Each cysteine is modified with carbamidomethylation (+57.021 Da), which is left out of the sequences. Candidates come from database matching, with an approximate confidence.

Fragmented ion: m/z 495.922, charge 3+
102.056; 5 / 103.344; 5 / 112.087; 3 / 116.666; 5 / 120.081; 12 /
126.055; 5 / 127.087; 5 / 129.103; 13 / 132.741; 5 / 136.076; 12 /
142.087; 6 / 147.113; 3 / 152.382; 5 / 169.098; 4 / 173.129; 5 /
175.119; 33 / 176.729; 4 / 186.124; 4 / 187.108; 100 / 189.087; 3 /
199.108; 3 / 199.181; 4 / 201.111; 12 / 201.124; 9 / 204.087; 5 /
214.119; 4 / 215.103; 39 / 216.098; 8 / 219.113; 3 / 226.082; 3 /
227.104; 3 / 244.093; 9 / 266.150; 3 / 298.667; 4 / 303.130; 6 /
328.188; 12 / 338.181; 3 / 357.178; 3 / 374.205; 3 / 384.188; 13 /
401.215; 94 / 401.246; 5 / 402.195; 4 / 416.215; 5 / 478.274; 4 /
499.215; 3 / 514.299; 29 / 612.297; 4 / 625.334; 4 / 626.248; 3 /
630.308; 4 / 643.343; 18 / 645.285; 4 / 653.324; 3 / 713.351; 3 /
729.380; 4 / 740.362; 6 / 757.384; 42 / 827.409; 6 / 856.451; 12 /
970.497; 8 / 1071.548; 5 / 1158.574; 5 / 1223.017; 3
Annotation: {"175.119": "y_1 +R", "401.215": "y_3 +PE", "201.111": "y_3²⁺", "514.299": "y_4 +I", "643.343": "y_5 +E", "757.384": "y_6 +N", "856.451": "y_7 +V", "970.497": "y_8 +N", "1071.548": "y_9 +T", "1158.574": "y_10 +S", "215.103": "b_2 +DV", "328.188": "b_3 +I", "630.308": "b_6 +STN", "729.380": "b_7 +V", "384.188": "y_3-NH3", "625.334": "y_5-H2O", "740.362": "y_6-NH3", "612.297": "b_6-H2O", "187.108": "a_2", "173.129": "internal-IS-CO", "186.124": "internal-NV-CO", "189.087": "internal-ST", "199.108": "internal-PE-CO", "201.124": "internal-IS", "214.119": "internal-NV", "216.098": "internal-TN", "226.082": "internal-NE-H2O", "227.104": "internal-PE", "244.093": "internal-NE", "303.130": "internal-STN", "357.178": "internal-NEI", "416.215": "internal-ISTN", "102.056": "imm E", "112.087": "imm R-NH3"}
Likeliest peptide: DVISTNVNEIPER
Posterior probability: 0.99
Also possible: none
Modified residues: none | Bonds covered: 10 of 12 | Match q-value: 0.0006 | Protein match: Hemicentin-1 (HMCN1, A0A2B4SKM3) | Cleavage: one end was not made by the enzyme

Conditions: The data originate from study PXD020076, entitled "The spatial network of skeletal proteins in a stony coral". Species: Stylophora pistillata. Recorded for this sample: material: skeleton (cleaned skeletal powder); treatment: BS3 cross-linking; extract: EDTA-soluble skeletal organic matrix. The protease here was trypsin. Instrument: Q Exactive HF.